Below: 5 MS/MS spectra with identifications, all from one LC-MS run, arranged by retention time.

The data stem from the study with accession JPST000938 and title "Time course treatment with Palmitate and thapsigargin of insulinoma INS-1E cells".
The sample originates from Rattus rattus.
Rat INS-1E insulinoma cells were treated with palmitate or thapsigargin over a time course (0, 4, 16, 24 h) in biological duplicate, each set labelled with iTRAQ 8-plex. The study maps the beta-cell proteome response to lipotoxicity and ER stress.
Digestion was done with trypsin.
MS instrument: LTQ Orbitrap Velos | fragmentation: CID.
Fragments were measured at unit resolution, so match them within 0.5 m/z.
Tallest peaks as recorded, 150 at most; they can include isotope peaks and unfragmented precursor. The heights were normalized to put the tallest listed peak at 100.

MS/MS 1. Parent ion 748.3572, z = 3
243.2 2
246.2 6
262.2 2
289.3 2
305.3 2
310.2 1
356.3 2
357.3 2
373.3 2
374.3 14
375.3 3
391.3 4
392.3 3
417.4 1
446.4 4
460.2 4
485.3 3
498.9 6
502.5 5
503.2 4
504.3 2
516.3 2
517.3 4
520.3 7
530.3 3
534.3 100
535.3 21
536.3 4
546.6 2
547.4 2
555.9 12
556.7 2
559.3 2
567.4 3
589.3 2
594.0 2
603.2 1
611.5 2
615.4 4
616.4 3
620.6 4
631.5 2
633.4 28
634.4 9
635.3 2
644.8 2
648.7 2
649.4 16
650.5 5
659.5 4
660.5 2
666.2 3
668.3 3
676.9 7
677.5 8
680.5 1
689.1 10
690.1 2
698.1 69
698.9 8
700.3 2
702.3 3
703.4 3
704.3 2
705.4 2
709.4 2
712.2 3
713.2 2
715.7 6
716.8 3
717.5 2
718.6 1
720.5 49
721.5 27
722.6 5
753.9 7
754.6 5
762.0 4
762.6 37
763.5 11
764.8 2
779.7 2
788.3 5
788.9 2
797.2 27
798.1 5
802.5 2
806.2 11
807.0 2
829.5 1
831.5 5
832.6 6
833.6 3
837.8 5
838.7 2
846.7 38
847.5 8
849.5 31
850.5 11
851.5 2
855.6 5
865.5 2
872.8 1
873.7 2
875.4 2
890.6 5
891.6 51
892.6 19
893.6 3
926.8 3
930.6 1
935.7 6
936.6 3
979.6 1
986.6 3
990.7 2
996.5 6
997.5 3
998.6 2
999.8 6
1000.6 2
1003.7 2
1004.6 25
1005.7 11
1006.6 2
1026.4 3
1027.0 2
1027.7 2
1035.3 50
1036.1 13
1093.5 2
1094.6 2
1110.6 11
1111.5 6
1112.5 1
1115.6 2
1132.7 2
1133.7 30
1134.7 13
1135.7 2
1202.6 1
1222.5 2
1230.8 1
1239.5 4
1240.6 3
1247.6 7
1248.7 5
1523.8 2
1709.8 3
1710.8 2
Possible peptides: {"[iTRAQ8plex]-SQELELENM[Oxidation]ESVC[Carbamidomethyl]QAR": 0.99}
Calculated monoisotopic mass: 2242.0513 Da
Backbone bonds with an ion: 13 of 15
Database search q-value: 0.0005
Annotation:
  246.2 y2
  374.3 y3
  375.3 y3 isotope
  498.9 y8++
  517.3 y4-NH3
  520.3 b2
  534.3 y4
  535.3 y4 isotope
  555.9 y9++
  633.4 y5
  634.4 y5 isotope
  649.4 b3
  650.5 b3 isotope
  676.9 y11++
  689.1 b9-H2O++
  698.1 b9++
  703.4 y6-NH3
  704.3 y6-NH3 isotope
  720.5 y6
  721.5 y6 isotope
  762.6 b10++
  797.2 b11-H2O++
  806.2 b11++
  831.5 y7-H2O
  846.7 b12-H2O++
  849.5 y7
  850.5 y7 isotope
  855.6 b12++
  891.6 b5
  892.6 b5 isotope
  986.6 b6-H2O
  996.5 y8
  997.5 y8 isotope
  1004.6 b6
  1005.7 b6 isotope
  1035.3 b15++
  1110.6 y9
  1111.5 y9 isotope
  1133.7 b7
  1134.7 b7 isotope
  1247.6 b8
  1248.7 b8 isotope
  1523.8 b10
  1709.8 b12
  1710.8 b12 isotope

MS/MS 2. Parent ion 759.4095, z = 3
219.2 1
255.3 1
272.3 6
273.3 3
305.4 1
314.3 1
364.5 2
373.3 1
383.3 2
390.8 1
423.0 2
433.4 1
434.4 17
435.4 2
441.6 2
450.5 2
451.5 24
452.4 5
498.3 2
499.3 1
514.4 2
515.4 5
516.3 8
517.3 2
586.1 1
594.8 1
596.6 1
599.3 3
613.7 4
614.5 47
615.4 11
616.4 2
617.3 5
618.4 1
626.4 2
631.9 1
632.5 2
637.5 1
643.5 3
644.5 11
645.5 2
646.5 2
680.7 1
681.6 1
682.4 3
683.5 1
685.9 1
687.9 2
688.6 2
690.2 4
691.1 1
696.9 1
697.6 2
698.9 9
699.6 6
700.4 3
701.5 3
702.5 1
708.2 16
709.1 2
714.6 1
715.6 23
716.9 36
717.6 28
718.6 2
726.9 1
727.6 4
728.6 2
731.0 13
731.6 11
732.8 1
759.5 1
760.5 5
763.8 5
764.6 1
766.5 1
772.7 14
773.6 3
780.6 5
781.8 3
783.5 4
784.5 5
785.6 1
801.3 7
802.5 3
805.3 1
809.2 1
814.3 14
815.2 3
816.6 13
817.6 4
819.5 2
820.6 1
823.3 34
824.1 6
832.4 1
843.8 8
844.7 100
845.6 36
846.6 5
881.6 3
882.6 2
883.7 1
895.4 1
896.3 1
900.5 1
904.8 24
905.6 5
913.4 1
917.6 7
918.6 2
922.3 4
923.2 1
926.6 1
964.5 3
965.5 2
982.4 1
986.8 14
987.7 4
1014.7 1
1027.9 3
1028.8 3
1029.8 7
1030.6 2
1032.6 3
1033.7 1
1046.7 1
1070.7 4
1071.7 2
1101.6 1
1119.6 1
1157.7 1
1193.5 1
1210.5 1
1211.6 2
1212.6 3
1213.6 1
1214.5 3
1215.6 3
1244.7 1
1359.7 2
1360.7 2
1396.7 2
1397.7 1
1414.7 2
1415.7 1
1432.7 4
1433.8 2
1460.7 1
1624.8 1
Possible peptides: {"[iTRAQ8plex]-EPTLVPESSDTTTYK[iTRAQ8plex]": 0.99}
Calculated monoisotopic mass: 2275.2045 Da
Backbone bonds with an ion: 10 of 14
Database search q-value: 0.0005
Annotation:
  434.4 b1
  435.4 b1 isotope
  451.5 y1
  452.4 y1 isotope
  614.5 y2
  615.4 y2 isotope
  632.5 b3
  708.2 y10-H2O++
  715.6 y3
  716.9 y10++
  727.6 b4-H2O
  728.6 b4-H2O isotope
  731.0 b11++
  772.7 b12-H2O++
  814.3 y12-H2O++
  816.6 y4
  817.6 y4 isotope
  823.3 y12++
  844.7 b5
  845.6 b5 isotope
  904.8 b14-H2O++
  917.6 y5
  918.6 y5 isotope
  922.3 y14++
  1032.6 y6
  1033.7 y6 isotope
  1070.7 b7
  1071.7 b7 isotope

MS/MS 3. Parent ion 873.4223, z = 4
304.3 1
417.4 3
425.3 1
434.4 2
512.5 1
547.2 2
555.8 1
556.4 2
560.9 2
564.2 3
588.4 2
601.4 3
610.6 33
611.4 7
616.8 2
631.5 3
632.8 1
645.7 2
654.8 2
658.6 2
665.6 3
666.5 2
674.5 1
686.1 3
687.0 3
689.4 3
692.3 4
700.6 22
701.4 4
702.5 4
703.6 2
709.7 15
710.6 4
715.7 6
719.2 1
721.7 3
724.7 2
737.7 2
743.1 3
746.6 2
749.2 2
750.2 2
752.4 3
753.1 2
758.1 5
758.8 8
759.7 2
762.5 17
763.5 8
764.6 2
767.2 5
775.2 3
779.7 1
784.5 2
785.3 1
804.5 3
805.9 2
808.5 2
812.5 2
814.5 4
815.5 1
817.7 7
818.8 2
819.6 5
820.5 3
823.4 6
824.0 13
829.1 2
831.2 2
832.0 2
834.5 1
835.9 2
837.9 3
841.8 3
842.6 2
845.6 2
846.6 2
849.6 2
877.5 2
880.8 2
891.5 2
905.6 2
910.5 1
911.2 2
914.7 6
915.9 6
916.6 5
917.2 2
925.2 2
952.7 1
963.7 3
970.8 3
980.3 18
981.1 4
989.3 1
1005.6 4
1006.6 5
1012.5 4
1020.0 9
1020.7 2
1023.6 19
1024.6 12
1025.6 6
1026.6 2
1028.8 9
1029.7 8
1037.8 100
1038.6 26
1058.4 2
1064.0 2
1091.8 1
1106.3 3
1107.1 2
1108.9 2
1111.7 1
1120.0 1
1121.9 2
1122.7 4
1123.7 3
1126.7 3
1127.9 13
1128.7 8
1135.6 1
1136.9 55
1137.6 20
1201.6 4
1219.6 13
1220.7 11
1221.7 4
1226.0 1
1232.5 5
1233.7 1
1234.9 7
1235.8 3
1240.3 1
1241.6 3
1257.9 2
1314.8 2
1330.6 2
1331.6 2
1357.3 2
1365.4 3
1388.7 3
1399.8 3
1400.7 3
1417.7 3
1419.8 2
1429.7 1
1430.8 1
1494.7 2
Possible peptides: {"[iTRAQ8plex]-EISSIANTHGDSEANQDPTPVC[Carbamidomethyl]TPTFLER": 0.99}
Calculated monoisotopic mass: 3489.6625 Da
Backbone bonds with an ion: 9 of 28
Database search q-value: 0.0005
Annotation:
  417.4 y3
  610.6 y10++
  709.7 y12++
  758.8 b12++
  762.5 y6
  763.5 y6 isotope
  845.6 y7-H2O
  980.3 b16++
  1023.6 y8
  1024.6 y8 isotope
  1028.8 b17-H2O++
  1037.8 b17++
  1122.7 y9
  1123.7 y9 isotope
  1127.9 b19-H2O++
  1136.9 b19++
  1201.6 y10-H2O
  1219.6 y10
  1220.7 y10 isotope
  1257.9 b9
  1417.7 y12

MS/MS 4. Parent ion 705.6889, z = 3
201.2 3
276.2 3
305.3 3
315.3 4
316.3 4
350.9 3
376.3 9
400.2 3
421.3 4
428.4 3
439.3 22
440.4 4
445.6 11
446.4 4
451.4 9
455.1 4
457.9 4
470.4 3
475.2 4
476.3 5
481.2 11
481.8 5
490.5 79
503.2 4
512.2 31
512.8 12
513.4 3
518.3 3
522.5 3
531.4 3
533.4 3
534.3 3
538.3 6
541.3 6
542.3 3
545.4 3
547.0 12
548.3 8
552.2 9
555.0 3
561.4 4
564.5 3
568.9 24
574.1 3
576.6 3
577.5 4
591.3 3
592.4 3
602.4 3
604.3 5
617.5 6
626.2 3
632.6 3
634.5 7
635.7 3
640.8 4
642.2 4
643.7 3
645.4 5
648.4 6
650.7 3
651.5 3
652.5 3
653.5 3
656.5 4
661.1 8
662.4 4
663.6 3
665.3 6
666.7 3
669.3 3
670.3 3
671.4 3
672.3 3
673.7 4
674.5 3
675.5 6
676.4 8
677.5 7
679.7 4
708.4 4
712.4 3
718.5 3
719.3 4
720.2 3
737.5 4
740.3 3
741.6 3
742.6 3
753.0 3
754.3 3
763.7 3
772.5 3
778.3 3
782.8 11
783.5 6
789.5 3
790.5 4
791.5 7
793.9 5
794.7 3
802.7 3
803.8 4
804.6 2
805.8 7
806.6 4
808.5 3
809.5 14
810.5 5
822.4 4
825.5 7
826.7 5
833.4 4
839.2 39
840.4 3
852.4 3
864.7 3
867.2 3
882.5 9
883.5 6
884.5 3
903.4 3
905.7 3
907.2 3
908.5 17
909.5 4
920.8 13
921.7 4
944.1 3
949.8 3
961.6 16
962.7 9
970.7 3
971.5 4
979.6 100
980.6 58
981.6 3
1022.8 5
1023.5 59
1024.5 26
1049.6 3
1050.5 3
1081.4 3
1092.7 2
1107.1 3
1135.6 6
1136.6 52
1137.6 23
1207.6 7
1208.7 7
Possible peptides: {"[iTRAQ8plex]-AGDC[Carbamidomethyl]TVDIPGC[Carbamidomethyl]LLYTR": 0.99}
Calculated monoisotopic mass: 2114.0443 Da
Backbone bonds with an ion: 12 of 15
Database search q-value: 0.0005
Annotation:
  276.2 y2
  376.3 b1
  439.3 y3
  440.4 y3 isotope
  490.5 y8++
  547.0 y9++
  548.3 b3
  568.9 b8++
  708.4 b4
  782.8 b12++
  809.5 b5
  810.5 b5 isotope
  825.5 y6
  839.2 b13++
  882.5 y7
  883.5 y7 isotope
  908.5 b6
  909.5 b6 isotope
  920.8 b14++
  961.6 y8-H2O
  962.7 y8-H2O isotope
  979.6 y8
  980.6 y8 isotope
  1023.5 b7
  1024.5 b7 isotope
  1092.7 y9
  1136.6 b8
  1137.6 b8 isotope
  1207.6 y10
  1208.7 y10 isotope

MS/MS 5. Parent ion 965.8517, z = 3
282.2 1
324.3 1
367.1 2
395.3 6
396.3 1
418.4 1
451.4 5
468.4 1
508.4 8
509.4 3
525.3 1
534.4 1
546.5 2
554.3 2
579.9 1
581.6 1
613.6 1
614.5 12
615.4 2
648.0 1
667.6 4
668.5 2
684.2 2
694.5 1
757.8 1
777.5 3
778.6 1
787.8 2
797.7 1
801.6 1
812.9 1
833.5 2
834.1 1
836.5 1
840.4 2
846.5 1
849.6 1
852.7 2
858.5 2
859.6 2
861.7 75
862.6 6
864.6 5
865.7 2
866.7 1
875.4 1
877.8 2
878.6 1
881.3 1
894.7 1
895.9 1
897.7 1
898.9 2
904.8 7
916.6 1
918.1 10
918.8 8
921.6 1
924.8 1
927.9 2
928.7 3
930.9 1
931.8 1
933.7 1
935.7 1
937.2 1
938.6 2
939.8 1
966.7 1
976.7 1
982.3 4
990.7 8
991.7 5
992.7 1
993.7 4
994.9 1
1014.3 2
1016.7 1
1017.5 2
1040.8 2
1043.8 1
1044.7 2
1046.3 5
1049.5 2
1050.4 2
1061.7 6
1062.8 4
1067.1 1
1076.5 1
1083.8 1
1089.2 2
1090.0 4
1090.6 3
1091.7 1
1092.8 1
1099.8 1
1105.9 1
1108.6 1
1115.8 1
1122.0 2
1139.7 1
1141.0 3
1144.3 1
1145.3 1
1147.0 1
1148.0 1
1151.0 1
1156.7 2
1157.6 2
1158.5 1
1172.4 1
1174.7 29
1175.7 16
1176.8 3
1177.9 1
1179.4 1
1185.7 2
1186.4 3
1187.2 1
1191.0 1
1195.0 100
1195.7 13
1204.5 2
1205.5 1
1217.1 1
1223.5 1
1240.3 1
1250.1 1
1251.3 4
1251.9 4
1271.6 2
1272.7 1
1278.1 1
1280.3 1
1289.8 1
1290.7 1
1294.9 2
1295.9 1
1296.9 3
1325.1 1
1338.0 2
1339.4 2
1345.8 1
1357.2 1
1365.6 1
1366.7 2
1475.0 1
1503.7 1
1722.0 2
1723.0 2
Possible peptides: {"[Acetyl]-AAPLLPLSQQIPSGNPLYESYYK[iTRAQ8plex]": 0.99}
Calculated monoisotopic mass: 2894.5373 Da
Backbone bonds with an ion: 11 of 22
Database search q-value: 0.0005
Annotation:
  395.3 b4
  396.3 b4 isotope
  451.4 y1
  508.4 b5
  509.4 b5 isotope
  614.5 y2
  615.4 y2 isotope
  777.5 y3
  778.6 y3 isotope
  861.7 y12++
  864.6 y4
  865.7 y4 isotope
  918.1 y13++
  982.3 y14++
  993.7 y5
  1046.3 y15++
  1061.7 b10
  1062.8 b10 isotope
  1174.7 b11
  1175.7 b11 isotope
  1195.0 y18++
  1251.3 y19++
  1722.0 y12